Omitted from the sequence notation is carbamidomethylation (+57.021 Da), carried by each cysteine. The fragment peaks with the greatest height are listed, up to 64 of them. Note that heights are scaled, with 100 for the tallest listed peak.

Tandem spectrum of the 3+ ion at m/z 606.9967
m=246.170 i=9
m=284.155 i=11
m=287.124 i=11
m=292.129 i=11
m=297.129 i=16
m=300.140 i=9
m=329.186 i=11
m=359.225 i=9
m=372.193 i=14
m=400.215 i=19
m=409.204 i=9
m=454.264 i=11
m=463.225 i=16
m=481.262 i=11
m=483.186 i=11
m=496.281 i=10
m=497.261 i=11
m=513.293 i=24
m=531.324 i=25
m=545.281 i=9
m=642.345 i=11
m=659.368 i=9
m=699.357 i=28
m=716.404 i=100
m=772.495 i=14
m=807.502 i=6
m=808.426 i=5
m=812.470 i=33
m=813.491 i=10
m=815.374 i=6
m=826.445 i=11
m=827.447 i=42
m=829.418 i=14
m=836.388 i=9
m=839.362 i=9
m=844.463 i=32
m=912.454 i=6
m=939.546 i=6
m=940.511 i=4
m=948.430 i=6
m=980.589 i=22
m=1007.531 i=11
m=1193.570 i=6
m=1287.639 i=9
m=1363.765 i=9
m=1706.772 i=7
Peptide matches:
1. LSQAILDAYQGQGEVVK: very high
Elemental formula: C80H131N21O27; Theoretical neutral mass: 1817.9523 Da; Backbone bonds with an ion: 9 of 16; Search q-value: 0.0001
Fragment matches: [(531.324, "y5"), (659.368, "y6"), (716.404, "y7"), (844.463, "y8"), (1007.531, "y9"), (1193.570, "y11"), (329.186, "b3"), (400.215, "b4"), (513.293, "b5"), (812.470, "b8"), (642.345, "y6-NH3"), (699.357, "y7-NH3"), (826.445, "y8-H2O"), (827.447, "y8-NH3"), (496.281, "b5-NH3"), (463.225, "internal LDAY")]

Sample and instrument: Sample origin: Xenopus laevis. Sample conditions: material: chromatin immunoprecipitate from sperm nuclei replicated in egg extract; extract: formaldehyde cross-linked chromatin immunoprecipitation, in-gel tryptic digest. Cleaved with trypsin. Spectra from TripleTOF 4600.